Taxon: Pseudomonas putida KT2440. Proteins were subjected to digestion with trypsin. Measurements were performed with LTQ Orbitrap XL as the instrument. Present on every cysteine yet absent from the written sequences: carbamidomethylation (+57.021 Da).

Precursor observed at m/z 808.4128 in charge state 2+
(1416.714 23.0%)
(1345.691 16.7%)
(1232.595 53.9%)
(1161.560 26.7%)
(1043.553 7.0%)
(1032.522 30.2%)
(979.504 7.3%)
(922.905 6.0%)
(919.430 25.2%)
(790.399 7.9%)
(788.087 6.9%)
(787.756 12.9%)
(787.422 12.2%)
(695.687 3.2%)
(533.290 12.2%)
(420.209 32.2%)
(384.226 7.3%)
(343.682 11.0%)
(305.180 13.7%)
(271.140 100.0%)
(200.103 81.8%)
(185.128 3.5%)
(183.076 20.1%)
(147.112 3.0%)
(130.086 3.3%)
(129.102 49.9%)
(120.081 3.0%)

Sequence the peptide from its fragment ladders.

The 2+ precursor at m/z 808.4128 corresponds to a neutral mass of 1614.811 Da.

The y series goes from the C-terminus, and its starting value is water plus a proton (19.018):
y1 147.112: +128.094 = K
y3 305.180: +158.068 = a gap that fits A + S, or G + T (order open)
y4 420.209: +115.029 = a gap consistent with D
y5 533.290: +113.081 = L/I
y7 790.399: +257.109 = a gap that fits A + W, or E + Q (order open)
y8 919.430: +129.031 = E
y9 1032.522: +113.092 = L/I
y10 1161.560: +129.038 = E
y11 1232.595: +71.035 = A
y12 1345.691: +113.096 = L/I
y13 1416.714: +71.023 = A
Step from the last y ion to MH+: 199.10 = a gap that fits A + Q (order open)

b ions read from the N-terminal end; the starting point is a proton (1.007):
b2 200.103: +199.096 = a gap that fits A + Q (order open)
b3 271.140: +71.037 = A
b4 384.226: +113.086 = L/I

So far the sequence reads [gap 199.096]ALAELE[gap 257.109]L[gap 115.029][gap 158.068]K, with masses in place of the unread parts. Leu and Ile weigh the same, so both are written L.

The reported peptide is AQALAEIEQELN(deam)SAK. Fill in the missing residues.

Gap 199.096 -> AQ (199.096)
Gap 257.109 -> QE (257.101)
Gap 115.029 -> N(deam) (115.027)
Gap 158.068 -> SA (158.069)
Whole peptide: calculated 1614.810 Da, measured 1614.811.

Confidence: 99%
Fragment assignments: y1-H2O 129.102 | y1-NH3 130.086 | y1 147.112 | b2-NH3 183.076 | internal AL 185.128 | b2 200.103 | b3 271.140 | y3 305.180 | b4 384.226 | y4 420.209 | y5 533.290 | y7 790.399 | y8 919.430 | y9 1032.522 | y10 1161.560 | y11 1232.595 | y12 1345.691 | y13 1416.714